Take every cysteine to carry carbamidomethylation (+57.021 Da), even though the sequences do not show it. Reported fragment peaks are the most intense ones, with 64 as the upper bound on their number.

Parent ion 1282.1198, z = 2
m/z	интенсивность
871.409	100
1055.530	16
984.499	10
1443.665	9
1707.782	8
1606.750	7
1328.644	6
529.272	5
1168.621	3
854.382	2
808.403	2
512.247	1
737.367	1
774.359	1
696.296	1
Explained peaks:
y5: 529.272
y8 +GGM: 774.359
y9 +P: 871.409
y10 +I: 984.499
y11 +A: 1055.530
y12 +I: 1168.621
y13 +C: 1328.644
y14 +D: 1443.665
y15 +Y: 1606.750
y16 +T: 1707.782
y16++: 854.382
y5-NH3: 512.247
Sequence: LISAVENETYDCIAIPGGMPGAER, 0.90
Calculated mass: 2562.2094 Da | Mass error: +6.1 ppm | Cleavages seen: 10 of 23 | Protein match: DJ-1 family protein (BN1205_031580, B9PZH8) | Species: Toxoplasma gondii | Observed mass: 2562.225 Da

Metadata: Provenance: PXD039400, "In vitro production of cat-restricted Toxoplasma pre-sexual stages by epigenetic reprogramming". Species in the dataset: Homo sapiens and Toxoplasma gondii RH. Enzyme: trypsin. Instrument of acquisition: Q Exactive HF.